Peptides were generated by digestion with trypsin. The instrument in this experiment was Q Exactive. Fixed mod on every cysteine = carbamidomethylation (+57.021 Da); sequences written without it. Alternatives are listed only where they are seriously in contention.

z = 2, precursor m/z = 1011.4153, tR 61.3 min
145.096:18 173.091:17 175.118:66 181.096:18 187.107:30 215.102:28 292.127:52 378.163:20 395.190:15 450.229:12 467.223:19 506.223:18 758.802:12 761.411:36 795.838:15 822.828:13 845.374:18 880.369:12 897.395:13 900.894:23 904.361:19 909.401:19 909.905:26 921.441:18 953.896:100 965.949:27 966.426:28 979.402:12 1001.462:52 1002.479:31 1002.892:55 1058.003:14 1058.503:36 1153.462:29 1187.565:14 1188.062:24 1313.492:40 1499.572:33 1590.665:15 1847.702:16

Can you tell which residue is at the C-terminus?
Arginine, symbol R.

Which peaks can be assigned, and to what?
mz,ion
175.12,y1
187.11,a2
215.10,b2
292.13,YQ internal
378.16,b3
467.22,y3
506.22,b4
758.80,y11^2+
822.83,y12^2+
880.37,y6-17
897.40,y6
904.36,y13^2+
953.90,y14^2+
1002.89,precursor-17^2+
1153.46,y9-17
1313.49,y10-17
1499.57,y11-17
1847.70,b14

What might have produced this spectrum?
DVYQWCGSECNRYER, probability 99%

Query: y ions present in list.
y1, y3, y6, y11, y12, y13 and y14.